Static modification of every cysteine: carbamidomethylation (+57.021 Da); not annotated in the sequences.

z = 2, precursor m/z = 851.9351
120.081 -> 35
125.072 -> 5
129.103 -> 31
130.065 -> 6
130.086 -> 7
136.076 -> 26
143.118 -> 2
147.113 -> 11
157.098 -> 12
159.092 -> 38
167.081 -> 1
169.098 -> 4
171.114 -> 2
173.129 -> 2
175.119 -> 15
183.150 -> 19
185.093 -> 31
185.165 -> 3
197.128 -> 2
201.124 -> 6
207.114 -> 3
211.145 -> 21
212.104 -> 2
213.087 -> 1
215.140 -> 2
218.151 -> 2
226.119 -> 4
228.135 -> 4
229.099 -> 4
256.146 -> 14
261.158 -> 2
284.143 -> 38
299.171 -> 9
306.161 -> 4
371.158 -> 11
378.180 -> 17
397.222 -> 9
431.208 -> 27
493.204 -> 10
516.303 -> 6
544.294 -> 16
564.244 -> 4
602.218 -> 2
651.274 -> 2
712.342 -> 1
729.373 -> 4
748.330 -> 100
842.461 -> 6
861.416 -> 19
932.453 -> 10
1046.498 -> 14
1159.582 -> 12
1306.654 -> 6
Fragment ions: 147.113 y1+ +K | 218.151 y2+ +A | 378.180 y3+ +C | 493.204 y4+ +D | 564.244 y5+ +A | 651.274 y6+ +S | 748.330 y7+ +P | 861.416 y8+ +L | 431.208 y8++ | 932.453 y9+ +A | 1046.498 y10+ +N | 1159.582 y11+ +L | 1306.654 y12+ +F | 211.145 b2+ +LP | 397.222 b3+ +W | 544.294 b4+ +F | 842.461 b7+ +LNA | 129.103 y1-H2O+ | 130.086 y1-NH3+ | 201.124 y2-NH3+ | 183.150 a2+ | 157.098 int PS-CO | 167.081 int PS-H2O | 185.093 int PS | 228.135 int LN | 261.158 int FL | 299.171 int LNA | 371.158 int PSAD | 729.373 int PWFLNA | 120.081 imm. F | 159.092 imm. W
Putative peptide: LPWFLNALPSADCAK
Estimated probability: 99%
Mods: only the fixed ones | Theoretical neutral mass: 1701.8549 Da | Mass error: +0.5 ppm | Precursor neutral mass: 1701.856 Da | Stretches of unproven order: L1-P2

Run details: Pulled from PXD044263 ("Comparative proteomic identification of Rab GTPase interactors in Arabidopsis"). The biological source of the sample is Arabidopsis thaliana. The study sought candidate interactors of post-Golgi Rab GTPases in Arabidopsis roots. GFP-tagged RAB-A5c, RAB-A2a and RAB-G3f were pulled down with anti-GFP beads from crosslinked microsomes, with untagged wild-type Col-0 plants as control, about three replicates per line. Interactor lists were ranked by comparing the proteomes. Sample details: strain: Col-0; material: roots; treatment: naphthyl acetic acid; dose: 5 µM; time: 3 days after treatment (17 days growth); medium: 0.3x Murashige and Skoog, 1% sucrose, liquid; extract: anti-GFP co-immunoprecipitation of crosslinked microsomes. Proteins were digested with trypsin. Spectrometer: Q Exactive.